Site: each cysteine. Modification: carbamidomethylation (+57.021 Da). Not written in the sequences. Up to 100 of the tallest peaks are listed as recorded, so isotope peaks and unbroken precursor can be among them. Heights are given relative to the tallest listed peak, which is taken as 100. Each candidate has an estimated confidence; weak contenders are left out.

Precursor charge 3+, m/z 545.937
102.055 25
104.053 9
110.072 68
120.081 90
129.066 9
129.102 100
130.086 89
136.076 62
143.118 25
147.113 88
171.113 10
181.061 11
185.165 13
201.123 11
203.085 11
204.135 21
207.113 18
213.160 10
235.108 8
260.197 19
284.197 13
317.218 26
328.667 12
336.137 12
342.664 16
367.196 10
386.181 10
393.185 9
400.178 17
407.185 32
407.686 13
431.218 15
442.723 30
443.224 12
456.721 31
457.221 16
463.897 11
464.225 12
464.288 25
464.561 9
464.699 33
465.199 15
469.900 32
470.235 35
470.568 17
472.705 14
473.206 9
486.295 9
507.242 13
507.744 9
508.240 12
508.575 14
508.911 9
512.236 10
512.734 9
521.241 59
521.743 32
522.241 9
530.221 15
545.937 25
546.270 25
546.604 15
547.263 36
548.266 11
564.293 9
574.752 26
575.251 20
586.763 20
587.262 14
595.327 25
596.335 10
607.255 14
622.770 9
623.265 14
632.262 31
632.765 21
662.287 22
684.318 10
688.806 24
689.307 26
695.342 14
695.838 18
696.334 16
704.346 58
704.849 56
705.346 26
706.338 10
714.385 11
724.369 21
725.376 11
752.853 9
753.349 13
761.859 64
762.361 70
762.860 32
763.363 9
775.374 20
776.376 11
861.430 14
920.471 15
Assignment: IN(+0.98)QRFDHEMFGLK - confident, 99%
Modifications: deamidation on N2; Intensity explained: 69%; Bond coverage: 9 of 12; Protein match: Flavin-containing monooxygenase 5 (FMO5, P49326); Protein positions: 261-273; Organism: Homo sapiens; Measured neutral mass: 1634.789 Da
Marked peaks: imm. E 102.06; imm. M 104.05; imm. H 110.07; imm. F 120.08; y1-H2O 129.10; y1-NH3 130.09; int. GL-CO 143.12; y1 147.11; int. GL 171.11; a2 201.12; y2 260.20; y3 317.22; int. MFG 336.14; y7^2 431.22; b7^2 456.72; b7^2 M+1 457.22; y4 464.29; y11^3 469.90; y11^3 M+1 470.24; y11^3 M+2 470.57; y12^3 508.24; y12^3 M+1 508.58; y12^3 M+2 508.91; b8-H2O^2 512.24; b8-H2O^2 M+1 512.73; b8^2 521.24; b8^2 M+1 521.74; b8^2 M+2 522.24; p^3 545.94; p^3 M+1 546.27; p^3 M+2 546.60; int. N(+0.98)QRF 547.26; int. N(+0.98)QRF M+1 548.27; b9^2 586.76; b9^2 M+1 587.26; y5 595.33; y5 M+1 596.34; b11^2 688.81; b11^2 M+1 689.31; y11-H2O^2 695.34; y11-NH3^2 695.84; y11-NH3^2 M+1 696.33; y11^2 704.35; y11^2 M+1 704.85; y11^2 M+2 705.35; y6 724.37; y6 M+1 725.38; y12-H2O^2 752.85; y12-NH3^2 753.35; y12^2 761.86; y12^2 M+1 762.36; y12^2 M+2 762.86; y12^2 M+3 763.36; b6 775.37; b6 M+1 776.38; y7 861.43

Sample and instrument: The sample was prepared from Homo sapiens. Proteins were digested with trypsin. Acquired with HCD fragmentation.